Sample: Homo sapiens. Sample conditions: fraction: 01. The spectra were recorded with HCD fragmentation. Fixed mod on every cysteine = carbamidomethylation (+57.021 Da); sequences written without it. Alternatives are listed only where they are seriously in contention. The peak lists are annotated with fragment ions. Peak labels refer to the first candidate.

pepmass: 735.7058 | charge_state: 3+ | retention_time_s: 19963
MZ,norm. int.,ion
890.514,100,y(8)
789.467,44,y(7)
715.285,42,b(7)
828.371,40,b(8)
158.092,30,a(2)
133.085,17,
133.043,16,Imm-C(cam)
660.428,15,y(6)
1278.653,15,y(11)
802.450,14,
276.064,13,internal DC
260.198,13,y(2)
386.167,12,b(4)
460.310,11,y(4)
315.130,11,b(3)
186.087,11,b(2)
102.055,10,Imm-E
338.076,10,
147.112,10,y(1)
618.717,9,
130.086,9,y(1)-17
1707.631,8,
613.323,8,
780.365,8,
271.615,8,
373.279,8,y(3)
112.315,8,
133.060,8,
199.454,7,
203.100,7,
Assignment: NAEAAEEIVDCITESLSILK [99%]
Modifications: only the fixed ones | Calculated monoisotopic mass: 2204.0882 Da | Precursor mass error: +3.3 ppm | Cleavages seen: 13 of 19 | Protein match: U2 snRNP-associated SURP motif-containing protein (U2SURP, O15042) | Protein positions: 566-585 | Precursor neutral mass: 2204.096 Da | Stretches of unproven order: N1-A2, A5-E7, D10-I12, S15-L16